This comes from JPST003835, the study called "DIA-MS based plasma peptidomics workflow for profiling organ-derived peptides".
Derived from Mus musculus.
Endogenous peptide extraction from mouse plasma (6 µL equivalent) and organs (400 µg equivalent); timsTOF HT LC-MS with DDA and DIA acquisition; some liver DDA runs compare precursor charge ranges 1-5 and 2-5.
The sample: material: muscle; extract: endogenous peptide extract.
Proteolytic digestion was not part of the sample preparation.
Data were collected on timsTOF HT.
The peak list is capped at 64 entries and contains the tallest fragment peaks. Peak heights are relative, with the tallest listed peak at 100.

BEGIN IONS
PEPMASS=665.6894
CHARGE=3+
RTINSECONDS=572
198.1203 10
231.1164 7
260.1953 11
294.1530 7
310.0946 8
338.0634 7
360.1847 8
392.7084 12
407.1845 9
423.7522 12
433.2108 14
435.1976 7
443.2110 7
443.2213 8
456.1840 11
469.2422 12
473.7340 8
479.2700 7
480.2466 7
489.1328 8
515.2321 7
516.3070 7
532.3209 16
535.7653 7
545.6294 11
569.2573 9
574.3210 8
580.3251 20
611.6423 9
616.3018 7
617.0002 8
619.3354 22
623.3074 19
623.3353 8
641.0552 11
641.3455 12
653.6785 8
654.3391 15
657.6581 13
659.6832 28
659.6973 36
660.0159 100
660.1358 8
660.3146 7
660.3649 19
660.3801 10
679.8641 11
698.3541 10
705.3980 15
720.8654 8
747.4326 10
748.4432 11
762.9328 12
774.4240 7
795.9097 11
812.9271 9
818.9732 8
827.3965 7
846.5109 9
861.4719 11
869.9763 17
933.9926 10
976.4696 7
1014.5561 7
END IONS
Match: QESQIKSYGQVKSSGQLK (confidence 90%)
Modifications: none | Calculated monoisotopic mass: 1994.0433 Da | Mass error: +1.6 ppm | Intensity explained: 36% | Observed mass: 1994.046 Da | Residues the ladder does not order: E2-I5, S7-Q10, S13-Q16, L17-K18
Peak identities: y2 = 260.20, int KSSG = 360.18, y8++ = 423.75, b8-H2O++ = 473.73, y9-NH3++ = 479.27, b5-NH3 = 569.26, b11-NH3++ = 616.30, y6 = 619.34, y12++ = 641.35, parent-H2O+++ = 659.68, parent-NH3+++ = 660.02, b12-H2O++ = 679.86, y13++ = 705.40, y7 = 747.43, y8 = 846.51, y17++ = 933.99, y10-NH3 = 1014.56